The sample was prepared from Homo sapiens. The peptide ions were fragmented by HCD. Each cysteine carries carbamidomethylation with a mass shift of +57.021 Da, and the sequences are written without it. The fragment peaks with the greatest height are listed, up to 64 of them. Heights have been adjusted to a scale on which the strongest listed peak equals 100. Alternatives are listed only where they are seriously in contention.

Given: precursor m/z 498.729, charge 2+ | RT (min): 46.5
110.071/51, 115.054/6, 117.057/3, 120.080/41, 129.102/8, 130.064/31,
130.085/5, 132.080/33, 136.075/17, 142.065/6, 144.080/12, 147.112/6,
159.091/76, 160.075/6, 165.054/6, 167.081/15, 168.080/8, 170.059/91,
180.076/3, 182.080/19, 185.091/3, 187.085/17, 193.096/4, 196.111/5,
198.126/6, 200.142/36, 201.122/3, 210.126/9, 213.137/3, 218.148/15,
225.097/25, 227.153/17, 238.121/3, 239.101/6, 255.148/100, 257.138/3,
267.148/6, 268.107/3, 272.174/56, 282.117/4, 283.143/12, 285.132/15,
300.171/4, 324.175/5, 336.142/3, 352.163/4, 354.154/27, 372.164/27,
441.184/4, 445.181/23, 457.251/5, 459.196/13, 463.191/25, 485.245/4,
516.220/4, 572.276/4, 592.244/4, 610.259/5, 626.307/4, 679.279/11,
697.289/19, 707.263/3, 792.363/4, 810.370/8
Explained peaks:
y1 182.08
y2 239.10
y4 463.19
y5 610.26
y6 697.29
y7 810.37
b2 300.17
y4-H2O 445.18
y5-H2O 592.24
y6-H2O 679.28
y7-H2O 792.36
a2 272.17
HSG internal 282.12
SFH-H2O internal 354.15
SFH internal 372.16
SFHS internal 459.20
LSFH internal 485.25
imm(H) 110.07
imm(F) 120.08
imm(Y) 136.08
imm(W) 159.09
Interpretation: WLSFHSGY, near certain, 99%
Cleavages seen: 6 of 7
Order not shown by the fragments: H5-S6